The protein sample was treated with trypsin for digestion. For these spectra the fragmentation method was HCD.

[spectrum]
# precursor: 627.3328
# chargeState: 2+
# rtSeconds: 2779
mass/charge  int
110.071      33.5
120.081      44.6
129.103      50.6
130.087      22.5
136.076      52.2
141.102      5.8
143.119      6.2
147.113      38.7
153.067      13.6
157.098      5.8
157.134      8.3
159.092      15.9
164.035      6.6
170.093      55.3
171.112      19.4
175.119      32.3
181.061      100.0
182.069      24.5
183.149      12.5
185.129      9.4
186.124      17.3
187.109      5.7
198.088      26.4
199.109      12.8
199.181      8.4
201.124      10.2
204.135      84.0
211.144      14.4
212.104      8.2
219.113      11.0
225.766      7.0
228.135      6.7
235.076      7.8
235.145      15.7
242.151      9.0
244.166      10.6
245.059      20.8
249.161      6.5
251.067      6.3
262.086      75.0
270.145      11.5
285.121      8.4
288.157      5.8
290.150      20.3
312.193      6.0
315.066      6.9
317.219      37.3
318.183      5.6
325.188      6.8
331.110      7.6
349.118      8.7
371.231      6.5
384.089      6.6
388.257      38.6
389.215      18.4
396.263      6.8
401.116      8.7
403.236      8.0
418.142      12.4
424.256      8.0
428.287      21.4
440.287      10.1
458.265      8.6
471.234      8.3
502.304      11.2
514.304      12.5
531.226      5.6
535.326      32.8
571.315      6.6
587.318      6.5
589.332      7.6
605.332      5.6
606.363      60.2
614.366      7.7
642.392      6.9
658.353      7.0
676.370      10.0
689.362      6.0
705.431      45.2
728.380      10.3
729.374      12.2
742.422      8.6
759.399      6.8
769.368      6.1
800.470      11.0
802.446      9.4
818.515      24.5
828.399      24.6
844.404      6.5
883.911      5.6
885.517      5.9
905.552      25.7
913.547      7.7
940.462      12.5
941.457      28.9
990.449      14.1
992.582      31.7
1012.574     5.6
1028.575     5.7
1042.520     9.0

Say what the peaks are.
147.113 (y1 +K) | 204.135 (y2 +G) | 317.219 (y3 +I) | 388.257 (y4 +A) | 535.326 (y5 +F) | 606.363 (y6 +A) | 705.431 (y7 +V) | 818.515 (y8 +L) | 905.552 (y9 +S) | 992.582 (y10 +S) | 262.086 (b2 +NM[+15.9949]) | 349.118 (b3 +S) | 129.103 (y1-H2O) | 130.087 (y1-NH3) | 186.124 (y2-H2O) | 187.109 (y2-NH3) | 371.231 (y4-NH3) | 589.332 (y6-NH3) | 198.088 (b2-CH4SO) | 245.059 (b2-NH3) | 285.121 (b3-CH4SO) | 331.110 (b3-H2O) | 418.142 (b4-H2O) | 531.226 (b5-H2O) | 242.151 (AIG internal) | 270.145 (SSL-H2O internal) | 288.157 (SSL internal) | 290.150 (AFA internal) | 318.183 (VAF internal) | 403.236 (AFAI internal) | 120.081 (Imm-F)

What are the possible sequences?
NM[+15.9949]SSLVAFAIGK (confidence 0.99)